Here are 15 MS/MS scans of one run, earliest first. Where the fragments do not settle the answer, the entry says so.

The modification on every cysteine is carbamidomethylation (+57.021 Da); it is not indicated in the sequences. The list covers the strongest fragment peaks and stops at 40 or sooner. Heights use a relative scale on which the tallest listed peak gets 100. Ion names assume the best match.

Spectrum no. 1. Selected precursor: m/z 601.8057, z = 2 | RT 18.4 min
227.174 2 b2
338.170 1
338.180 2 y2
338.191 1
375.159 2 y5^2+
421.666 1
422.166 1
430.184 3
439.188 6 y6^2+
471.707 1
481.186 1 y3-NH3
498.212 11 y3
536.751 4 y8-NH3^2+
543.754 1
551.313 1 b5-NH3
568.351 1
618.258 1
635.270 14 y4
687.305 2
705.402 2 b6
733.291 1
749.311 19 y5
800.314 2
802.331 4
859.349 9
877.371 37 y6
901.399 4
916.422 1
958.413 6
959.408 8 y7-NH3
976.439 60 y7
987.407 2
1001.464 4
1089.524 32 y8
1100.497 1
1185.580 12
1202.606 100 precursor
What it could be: {"ILVQNHCYR": "secure"}
From protein: Imidazolonepropionase related amidohydrolase (CCNA_02050, A0A0H3C824)
Location: 295-303

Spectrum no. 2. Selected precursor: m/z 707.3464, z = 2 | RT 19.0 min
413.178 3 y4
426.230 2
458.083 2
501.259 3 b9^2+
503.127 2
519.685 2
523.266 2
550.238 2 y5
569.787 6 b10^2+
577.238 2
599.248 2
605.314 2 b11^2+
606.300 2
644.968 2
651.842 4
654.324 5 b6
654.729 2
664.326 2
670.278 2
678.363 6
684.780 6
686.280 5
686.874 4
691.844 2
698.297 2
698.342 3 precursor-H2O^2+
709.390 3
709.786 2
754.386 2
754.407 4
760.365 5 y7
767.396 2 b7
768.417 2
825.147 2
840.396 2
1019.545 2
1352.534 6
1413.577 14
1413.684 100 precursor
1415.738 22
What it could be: {"RDAPVDLPHHAGE": "favoured"}

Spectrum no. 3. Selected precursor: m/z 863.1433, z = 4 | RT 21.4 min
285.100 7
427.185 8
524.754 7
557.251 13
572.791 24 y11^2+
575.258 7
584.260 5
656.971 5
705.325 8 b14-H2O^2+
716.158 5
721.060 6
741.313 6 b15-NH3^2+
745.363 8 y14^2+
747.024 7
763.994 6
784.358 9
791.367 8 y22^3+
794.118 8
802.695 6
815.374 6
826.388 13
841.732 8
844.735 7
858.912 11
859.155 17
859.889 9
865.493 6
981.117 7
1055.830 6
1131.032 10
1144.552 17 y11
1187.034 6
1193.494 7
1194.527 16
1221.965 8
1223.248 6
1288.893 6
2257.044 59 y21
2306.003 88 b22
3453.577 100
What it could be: {"MPGPEQAAPQADPHAGHHMHHAPPPIPTDHAAE": "uncertain"}

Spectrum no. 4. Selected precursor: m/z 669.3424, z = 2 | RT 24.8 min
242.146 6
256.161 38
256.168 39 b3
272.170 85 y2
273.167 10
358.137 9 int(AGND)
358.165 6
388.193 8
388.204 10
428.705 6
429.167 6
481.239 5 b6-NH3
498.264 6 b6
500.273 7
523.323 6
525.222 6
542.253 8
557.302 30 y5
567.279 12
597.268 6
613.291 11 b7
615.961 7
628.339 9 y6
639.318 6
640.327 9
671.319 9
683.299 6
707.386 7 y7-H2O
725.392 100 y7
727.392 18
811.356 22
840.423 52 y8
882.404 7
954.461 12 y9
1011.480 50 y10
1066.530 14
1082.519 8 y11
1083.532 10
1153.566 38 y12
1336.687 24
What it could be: {"ALAAGNDPAGLDPR": "secure"}
From protein: Phosphatidylglycerophosphate synthase (CCNA_01217, A0A0H3C8X4)
Location: 99-112

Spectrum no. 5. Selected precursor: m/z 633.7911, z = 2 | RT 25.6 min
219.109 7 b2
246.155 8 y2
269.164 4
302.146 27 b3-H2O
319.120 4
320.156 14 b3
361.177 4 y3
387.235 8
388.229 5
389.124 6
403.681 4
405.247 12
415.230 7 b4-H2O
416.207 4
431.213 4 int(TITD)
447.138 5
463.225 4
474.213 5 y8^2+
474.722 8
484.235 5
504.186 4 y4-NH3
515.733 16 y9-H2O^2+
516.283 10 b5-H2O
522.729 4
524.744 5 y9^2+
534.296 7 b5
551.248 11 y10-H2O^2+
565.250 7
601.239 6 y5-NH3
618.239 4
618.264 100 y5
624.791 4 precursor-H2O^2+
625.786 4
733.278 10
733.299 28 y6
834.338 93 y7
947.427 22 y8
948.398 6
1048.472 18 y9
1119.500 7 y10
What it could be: {"FATITDPCDAR": "secure"}
From protein: TonB-dependent outer membrane receptor ChvT (chvT, A0A0H3CCA6)
Location: 771-781

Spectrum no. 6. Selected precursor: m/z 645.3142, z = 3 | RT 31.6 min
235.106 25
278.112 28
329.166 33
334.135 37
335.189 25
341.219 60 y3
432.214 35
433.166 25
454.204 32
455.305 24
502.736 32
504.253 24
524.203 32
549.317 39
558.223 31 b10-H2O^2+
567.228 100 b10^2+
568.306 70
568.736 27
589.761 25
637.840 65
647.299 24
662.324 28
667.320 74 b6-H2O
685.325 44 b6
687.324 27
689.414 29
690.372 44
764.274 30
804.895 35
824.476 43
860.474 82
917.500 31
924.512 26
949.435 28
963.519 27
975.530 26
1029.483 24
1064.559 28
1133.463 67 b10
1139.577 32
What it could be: {"PVHSYTMSDDIAYIPPK": "uncertain"}

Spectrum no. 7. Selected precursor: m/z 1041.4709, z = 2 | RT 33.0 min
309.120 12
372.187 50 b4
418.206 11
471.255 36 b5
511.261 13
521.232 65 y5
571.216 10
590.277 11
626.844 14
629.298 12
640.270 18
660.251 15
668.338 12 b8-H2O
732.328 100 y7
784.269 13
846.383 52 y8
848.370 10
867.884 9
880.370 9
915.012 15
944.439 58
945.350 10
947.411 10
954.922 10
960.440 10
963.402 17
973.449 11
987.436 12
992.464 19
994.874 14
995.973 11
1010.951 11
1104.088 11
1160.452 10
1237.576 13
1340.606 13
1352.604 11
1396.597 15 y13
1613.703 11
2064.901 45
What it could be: {"SNAVVGSAGGCYLNPNPQGYG": "probable"}
From protein: TonB-dependent receptor (CCNA_01021, A0A0H3C6A4)
Location: 439-459

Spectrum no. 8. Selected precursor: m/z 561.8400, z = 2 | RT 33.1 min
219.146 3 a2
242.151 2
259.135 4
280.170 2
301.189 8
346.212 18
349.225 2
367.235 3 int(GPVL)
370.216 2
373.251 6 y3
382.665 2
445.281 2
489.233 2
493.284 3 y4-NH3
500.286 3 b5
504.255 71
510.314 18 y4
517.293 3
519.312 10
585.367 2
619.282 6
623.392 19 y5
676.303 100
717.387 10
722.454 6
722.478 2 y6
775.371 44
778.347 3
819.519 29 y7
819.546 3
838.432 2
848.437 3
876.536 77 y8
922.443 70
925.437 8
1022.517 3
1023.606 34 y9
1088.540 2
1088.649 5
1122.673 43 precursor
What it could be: {"VFGPVLHVVR": "secure"}
From protein: Bifunctional protein PutA (putA, A0A0H3C5Q1)
Location: 917-926

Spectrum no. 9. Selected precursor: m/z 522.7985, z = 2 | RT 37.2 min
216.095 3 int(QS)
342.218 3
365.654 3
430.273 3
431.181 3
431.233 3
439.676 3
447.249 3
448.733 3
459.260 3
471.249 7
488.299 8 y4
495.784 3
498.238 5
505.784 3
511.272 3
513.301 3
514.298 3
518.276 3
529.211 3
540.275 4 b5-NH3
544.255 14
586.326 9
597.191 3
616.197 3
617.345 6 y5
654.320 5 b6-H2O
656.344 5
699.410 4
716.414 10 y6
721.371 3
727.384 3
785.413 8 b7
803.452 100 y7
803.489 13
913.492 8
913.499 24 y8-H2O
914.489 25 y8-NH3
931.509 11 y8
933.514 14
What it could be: {"IQSVQ[+0.9840]DLLK": "secure"}
From protein: Phosphonates-binding protein (CCNA_00367, A0A0H3C4D8)
Location: 133-141

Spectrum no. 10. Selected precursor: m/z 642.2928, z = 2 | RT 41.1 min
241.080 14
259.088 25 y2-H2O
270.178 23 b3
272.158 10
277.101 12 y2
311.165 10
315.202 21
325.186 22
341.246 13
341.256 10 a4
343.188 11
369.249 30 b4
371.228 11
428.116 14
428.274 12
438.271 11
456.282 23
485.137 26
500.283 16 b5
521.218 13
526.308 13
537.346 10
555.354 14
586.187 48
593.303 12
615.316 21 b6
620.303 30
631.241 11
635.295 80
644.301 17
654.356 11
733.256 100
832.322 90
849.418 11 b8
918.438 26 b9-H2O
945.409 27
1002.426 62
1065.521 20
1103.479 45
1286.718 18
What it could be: {"IGVVMDSFSAEE": "secure"}
From protein: 33 kDa chaperonin (hslO, B8GYL6)
Location: 262-273

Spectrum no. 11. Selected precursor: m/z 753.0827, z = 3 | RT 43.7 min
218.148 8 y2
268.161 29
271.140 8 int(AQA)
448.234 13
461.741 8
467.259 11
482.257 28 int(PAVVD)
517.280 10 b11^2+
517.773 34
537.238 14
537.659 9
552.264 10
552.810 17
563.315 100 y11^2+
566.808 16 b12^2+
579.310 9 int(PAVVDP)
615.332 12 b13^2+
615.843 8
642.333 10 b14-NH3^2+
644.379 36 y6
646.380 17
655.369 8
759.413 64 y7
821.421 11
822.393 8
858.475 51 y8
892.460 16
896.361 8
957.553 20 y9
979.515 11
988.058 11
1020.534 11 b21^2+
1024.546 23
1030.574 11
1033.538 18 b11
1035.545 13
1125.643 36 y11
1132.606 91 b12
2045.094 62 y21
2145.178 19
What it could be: {"IVAQALDHAGGVPAVVDPVMVAK": "probable"}
From protein: hydroxymethylpyrimidine kinase (CCNA_03331, A0A0H3CC24)
Location: 92-114

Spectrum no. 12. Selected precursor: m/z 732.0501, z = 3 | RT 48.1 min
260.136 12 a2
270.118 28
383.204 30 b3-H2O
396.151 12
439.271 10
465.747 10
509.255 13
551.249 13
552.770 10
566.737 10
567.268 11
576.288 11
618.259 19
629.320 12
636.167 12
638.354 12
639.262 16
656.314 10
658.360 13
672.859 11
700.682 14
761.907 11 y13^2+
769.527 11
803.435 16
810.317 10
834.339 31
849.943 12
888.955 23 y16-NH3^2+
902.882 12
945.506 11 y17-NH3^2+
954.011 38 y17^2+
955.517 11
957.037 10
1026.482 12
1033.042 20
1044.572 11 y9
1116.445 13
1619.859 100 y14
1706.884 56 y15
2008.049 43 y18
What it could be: {"WTLSSPPPFHQFSEPPVIK": "uncertain"}

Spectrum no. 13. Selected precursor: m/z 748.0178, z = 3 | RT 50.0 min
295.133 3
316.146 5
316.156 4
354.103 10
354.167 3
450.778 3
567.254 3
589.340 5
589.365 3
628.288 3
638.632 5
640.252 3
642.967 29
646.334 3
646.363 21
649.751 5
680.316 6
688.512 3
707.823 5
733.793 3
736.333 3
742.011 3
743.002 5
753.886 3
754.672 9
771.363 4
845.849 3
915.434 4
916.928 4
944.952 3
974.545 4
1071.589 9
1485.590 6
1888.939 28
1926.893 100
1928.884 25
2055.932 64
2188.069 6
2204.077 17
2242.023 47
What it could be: no confident match

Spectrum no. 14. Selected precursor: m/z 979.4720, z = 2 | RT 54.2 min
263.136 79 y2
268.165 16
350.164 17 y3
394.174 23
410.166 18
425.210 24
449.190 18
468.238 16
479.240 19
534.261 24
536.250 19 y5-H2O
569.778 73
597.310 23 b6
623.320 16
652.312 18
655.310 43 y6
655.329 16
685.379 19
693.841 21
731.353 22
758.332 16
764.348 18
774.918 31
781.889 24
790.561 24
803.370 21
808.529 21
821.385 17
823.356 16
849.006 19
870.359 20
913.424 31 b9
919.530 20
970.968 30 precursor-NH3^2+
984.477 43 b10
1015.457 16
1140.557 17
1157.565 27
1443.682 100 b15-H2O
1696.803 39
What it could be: {"TPANVNTTNATAFTGFSPF": "favoured"}

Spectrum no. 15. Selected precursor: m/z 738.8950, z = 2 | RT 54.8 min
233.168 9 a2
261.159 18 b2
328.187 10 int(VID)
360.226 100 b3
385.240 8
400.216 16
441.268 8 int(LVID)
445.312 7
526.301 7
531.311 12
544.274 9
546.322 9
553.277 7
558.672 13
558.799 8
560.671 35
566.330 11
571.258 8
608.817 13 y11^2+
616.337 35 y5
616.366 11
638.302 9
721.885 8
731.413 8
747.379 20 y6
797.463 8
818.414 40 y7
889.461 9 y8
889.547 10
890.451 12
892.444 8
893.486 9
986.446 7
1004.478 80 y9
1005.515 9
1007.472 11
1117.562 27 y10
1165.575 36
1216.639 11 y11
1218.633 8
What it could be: {"FLVIDAAMNDLVR": "secure"}
From protein: Diaminopimelate decarboxylase (lysA, A0A0H3C9G7)
Location: 305-317

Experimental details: Organism(s): Caulobacter vibrioides NA1000. Proteins were proteolysed with trypsin. The data come from timsTOF Pro.